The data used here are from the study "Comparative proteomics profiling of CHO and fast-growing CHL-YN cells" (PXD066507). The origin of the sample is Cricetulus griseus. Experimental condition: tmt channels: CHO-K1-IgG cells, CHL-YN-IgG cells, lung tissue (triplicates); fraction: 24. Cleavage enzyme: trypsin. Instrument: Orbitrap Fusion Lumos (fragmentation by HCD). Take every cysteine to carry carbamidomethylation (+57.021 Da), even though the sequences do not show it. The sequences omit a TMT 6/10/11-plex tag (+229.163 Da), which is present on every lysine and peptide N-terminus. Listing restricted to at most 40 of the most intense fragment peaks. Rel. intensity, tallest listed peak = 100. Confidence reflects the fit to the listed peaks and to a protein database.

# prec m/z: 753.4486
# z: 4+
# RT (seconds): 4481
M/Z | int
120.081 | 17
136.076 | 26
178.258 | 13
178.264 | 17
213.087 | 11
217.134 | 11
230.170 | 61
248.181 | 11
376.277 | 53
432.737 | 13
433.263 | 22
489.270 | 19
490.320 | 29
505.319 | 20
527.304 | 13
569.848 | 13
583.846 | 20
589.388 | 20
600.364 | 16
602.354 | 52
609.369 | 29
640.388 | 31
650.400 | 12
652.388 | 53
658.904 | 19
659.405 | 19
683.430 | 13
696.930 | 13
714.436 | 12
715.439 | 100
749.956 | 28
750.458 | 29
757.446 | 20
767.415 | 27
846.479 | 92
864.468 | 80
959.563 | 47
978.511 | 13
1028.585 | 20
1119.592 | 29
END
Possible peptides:
#1 YKDTSLLILFKEDYFAK, probability 0.90
Modified residues: only the fixed ones; Chemical formula: C133[13C]16H232N24[15N]4O36; Theoretical neutral mass: 3009.7602 Da; Error: +1.7 ppm; Matched intensity: 24%; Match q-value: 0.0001; Protein match: Lupus La protein homolog (Ssb, G3GU92); Protein's organism: Cricetulus griseus
Peak labels:
y1	376.277
y4	757.446
b3^2+	433.263
b5^2+	527.304
b6^2+	583.846
b7^2+	640.388
b8^2+	696.930
imm(F)	120.081
imm(Y)	136.076
intact tag	230.170
Further peaks fit a co-eluting peptide: MQLIMLCYNPDFEK, 3+, precursor 754.06. Ions: b2 489.270, y2 505.319, b3 602.354, y3 652.388, b4 715.439, y4 767.415, b5 846.479, y5 864.468, b6 959.563, y6 978.511, b7 1119.592